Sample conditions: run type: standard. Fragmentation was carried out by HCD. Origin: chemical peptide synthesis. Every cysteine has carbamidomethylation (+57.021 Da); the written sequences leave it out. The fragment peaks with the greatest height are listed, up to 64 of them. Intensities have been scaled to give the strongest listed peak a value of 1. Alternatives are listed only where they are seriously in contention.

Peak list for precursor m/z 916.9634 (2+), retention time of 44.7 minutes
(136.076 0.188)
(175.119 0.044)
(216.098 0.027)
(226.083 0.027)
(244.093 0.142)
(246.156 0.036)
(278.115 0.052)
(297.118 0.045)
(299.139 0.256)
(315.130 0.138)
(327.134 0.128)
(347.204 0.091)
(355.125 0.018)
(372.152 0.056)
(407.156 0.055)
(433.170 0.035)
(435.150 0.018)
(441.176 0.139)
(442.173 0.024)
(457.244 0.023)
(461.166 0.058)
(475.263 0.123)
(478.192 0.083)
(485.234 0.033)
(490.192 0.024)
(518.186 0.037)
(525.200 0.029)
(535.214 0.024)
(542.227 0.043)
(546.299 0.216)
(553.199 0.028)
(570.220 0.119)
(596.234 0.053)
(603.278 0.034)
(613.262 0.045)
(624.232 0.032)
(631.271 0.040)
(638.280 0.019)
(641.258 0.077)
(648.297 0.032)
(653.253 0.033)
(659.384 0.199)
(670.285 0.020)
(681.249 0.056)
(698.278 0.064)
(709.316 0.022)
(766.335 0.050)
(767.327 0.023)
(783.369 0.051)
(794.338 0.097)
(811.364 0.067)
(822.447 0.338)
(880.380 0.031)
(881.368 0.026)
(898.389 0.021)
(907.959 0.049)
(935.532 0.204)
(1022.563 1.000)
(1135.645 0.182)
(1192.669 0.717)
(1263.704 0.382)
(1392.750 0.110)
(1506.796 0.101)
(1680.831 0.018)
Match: YYNEAGISLYLAQTAR
Conf.: very strong
Modified residues: none
Chemical formula: C83H125N21O26
Precursor mass error: +1.0 ppm
Share of listed intensity explained: 90%
Bonds covered: 14 of 15
Fragment annotation: 1022.56: y9+, 1192.67: y11+, 1263.70: y12+, 822.45: y7+, 299.14: a2+, 546.30: y5+, 935.53: y8+, 659.38: y6+, 136.08: Y immonium, 1135.65: y10+, 244.09: internal NE, 441.18: b3+, 315.13: internal NEA, 327.13: b2+, 475.26: y4+, 570.22: b4+, 1392.75: y13+, 1506.80: y14+, 794.34: b7-NH3+, 347.20: y3+, 478.19: internal YNEA, 641.26: b5+, 811.36: b7+, 698.28: b6+, 372.15: internal NEAG, 681.25: b6-NH3+, 407.16: internal YNE, 278.12: internal YN, 783.37: a7+, 907.96: prec-H2O++, 297.12: internal NEA-H2O, 613.26: a5+, 175.12: y1+, 542.23: a4+, 246.16: y2+, 624.23: b5-NH3+, 880.38: b8-H2O+, 226.08: internal NE-H2O, 216.10: internal NE-CO, 881.37: b8-NH3+, 898.39: b8+, 670.29: a6+